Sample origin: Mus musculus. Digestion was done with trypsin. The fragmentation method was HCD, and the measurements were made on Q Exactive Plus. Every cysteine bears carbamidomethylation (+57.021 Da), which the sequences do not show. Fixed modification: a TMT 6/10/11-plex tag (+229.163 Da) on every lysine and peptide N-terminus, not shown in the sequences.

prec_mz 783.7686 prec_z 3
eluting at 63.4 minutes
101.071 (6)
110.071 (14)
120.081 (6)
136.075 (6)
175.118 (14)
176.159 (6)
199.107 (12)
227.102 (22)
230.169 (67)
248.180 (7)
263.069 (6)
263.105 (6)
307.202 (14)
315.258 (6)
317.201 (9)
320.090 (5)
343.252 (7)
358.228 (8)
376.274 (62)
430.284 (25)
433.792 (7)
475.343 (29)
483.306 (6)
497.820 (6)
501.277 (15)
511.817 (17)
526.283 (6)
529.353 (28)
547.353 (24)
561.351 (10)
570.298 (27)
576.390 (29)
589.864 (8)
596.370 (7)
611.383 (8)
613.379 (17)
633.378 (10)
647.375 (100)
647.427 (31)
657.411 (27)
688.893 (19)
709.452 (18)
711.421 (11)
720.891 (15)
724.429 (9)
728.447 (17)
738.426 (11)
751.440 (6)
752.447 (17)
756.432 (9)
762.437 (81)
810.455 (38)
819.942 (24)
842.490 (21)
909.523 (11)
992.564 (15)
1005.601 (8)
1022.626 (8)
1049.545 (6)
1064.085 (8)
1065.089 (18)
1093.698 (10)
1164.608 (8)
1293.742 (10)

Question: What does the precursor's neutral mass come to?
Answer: 2348.284 Da, obtained as 3 × (m/z − 1.00728).

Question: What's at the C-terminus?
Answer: K, that is, lysine.

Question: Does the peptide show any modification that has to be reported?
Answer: Yes, it has oxidation on M12 and dioxidation on M14.

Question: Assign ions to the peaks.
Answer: 376.27 y1 | 475.34 y2 | 576.39 y3 | 647.43 y4 | 810.46 y5 | 909.52 y6 | 343.25 b1 | 307.20 b3^2 | 483.31 b7^2 | 1022.63 b8 | 511.82 b8^2 | 561.35 b9^2 | 589.86 b10^2 | 1293.74 b11 | 647.38 b11^2 | 720.89 b12^2 | 992.56 y7-CH4SO | 1164.61 y9-CH4SO | 596.37 b3-NH3 | 709.45 b4-NH3 | 1005.60 b8-NH3 | 315.26 a1 | 762.44 precursor-CH4SO^3 | 320.09 internal GDM(+15.99) | 230.17 tag ion

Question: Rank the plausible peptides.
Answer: LNRLPAAGVGDM(+15.99)VM(+31.99)ATVK
Assignment confidence: 0.90

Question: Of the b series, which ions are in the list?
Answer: b1, b3, b7, b8, b9, b10, b11 and b12.

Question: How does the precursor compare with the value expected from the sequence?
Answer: Referenced to the computed m/z of 783.7727, the error is -5.2 ppm.

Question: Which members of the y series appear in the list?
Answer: y1, y2, y3, y4, y5 and y6.

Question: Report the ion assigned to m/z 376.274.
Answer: It is y1 at m/z 376.274: the last residue (K), charge 1+.